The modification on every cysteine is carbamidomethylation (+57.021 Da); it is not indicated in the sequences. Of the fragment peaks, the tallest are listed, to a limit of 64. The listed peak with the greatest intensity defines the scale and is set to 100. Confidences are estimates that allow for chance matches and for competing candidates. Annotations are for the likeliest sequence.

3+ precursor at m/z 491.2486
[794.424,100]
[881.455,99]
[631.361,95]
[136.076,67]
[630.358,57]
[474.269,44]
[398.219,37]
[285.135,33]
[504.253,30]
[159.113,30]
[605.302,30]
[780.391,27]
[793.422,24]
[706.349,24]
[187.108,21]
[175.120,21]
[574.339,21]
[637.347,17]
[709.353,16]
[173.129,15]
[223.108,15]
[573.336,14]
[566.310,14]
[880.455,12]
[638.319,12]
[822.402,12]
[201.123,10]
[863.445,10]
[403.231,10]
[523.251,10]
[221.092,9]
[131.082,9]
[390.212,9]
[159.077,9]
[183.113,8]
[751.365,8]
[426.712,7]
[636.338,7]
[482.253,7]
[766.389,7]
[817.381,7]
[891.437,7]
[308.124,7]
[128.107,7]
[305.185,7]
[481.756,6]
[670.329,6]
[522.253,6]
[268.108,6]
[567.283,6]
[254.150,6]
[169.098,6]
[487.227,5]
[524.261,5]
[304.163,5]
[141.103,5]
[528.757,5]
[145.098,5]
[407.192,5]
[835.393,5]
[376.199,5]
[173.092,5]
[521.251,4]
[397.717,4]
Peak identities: 175.120: y1 +R, 390.212: y3 +NT, 504.253: y4 +N, 605.302: y5 +T, 706.349: y6 +T, 835.393: y7 +E, 285.135: b2 +FH, 398.219: b3 +L, 566.310: b5 +PA, 637.347: b6 +A, 766.389: b7 +E, 487.227: y4-NH3, 817.381: y7-H2O, 528.757: y10-H2O 2+
First choice: FHLPAAETTNNTR
Confidence: 0.99
Mods: none
Calculated mass: 1470.7215 Da
Intensity explained: 21%
Precursor neutral mass: 1470.724 Da
Probably co-isolated: VSYGVAVER/2 at m/z 490.26, with 187.108: b2, 304.163: y2, 403.231: y3, 407.192: b4, 474.269: y4, 573.336: y5, 630.358: y6, 793.422: y7, 880.455: y8

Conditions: Sample: Moorella thermoacetica ATCC 39073. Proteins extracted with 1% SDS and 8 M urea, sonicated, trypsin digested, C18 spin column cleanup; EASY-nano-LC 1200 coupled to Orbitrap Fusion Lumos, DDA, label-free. Sample details: strain: ATCC 39073. Digestion of the proteins employed trypsin. The instrument in this experiment was Orbitrap Fusion Lumos; ions were fragmented by HCD.